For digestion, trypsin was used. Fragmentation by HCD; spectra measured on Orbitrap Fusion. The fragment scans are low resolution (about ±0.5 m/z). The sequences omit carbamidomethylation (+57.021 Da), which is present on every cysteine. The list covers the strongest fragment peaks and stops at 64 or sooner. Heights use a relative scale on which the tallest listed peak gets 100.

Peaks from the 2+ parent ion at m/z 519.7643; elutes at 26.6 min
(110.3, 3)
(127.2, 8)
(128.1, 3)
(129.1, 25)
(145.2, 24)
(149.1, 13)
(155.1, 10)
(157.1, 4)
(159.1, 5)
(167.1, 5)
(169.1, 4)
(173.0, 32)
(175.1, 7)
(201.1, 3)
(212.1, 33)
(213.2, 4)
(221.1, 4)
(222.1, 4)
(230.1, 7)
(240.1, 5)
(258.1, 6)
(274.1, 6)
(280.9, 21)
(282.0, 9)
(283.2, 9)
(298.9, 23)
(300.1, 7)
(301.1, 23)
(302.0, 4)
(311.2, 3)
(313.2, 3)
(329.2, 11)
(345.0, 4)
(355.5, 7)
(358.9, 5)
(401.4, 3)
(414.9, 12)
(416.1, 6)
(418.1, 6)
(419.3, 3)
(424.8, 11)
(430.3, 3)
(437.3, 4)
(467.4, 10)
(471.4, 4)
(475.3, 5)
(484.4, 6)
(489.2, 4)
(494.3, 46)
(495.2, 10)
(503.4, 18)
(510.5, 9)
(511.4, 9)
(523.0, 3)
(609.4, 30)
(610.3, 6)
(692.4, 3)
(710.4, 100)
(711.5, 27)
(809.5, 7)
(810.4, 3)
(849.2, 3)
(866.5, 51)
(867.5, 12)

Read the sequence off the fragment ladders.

The precursor sits at m/z 519.7643 with charge 2+, so the neutral mass is 1037.514 Da.

y ions: C-terminus first, starting mass water plus a proton (19.018):
y1 175.1: +156.1 = R
y2 274.1: +99.0 = V
y3 437.3: +163.2 = Y
y4 494.3: +57.0 = G
y5 609.4: +115.1 = D
y6 710.4: +101.0 = T
y7 809.5: +99.1 = V
y8 866.5: +57.0 = G
What is left from the last y ion to MH+: 172.0 = perhaps A + T, or D + G (order unknown)

b-ion ladder, read starting at the N-terminus, from a single proton (1.007):
b2 173.0: +172.0 = perhaps A + T, or D + G (order unknown)
b3 230.1: +57.1 = G
b4 329.2: +99.1 = V
b5 430.3: +101.1 = T

Reading, N- to C-terminus: [gap 172.0]GVTDGYVR (unresolved stretches are given as masses).

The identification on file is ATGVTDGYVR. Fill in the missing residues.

The gap of 172.0 is AT, calculated 172.085.
Its calculated mass is 1037.514 Da, and the precursor gives 1037.514.

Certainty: very high, 99%
Peak identities: 175.1 = y1+; 274.1 = y2+; 437.3 = y3+; 494.3 = y4+; 609.4 = y5+; 710.4 = y6+; 809.5 = y7+; 866.5 = y8+; 173.0 = b2+; 230.1 = b3+; 329.2 = b4+; 430.3 = b5+; 157.1 = y1-H2O+; 692.4 = y6-H2O+; 424.8 = y8-H2O++; 155.1 = b2-H2O+; 212.1 = b3-H2O+; 311.2 = b4-H2O+; 145.2 = a2+; 301.1 = a4+; 495.2 = y4+ 13C; 610.3 = y5+ 13C; 711.5 = y6+ 13C; 810.4 = y7+ 13C; 867.5 = y8+ 13C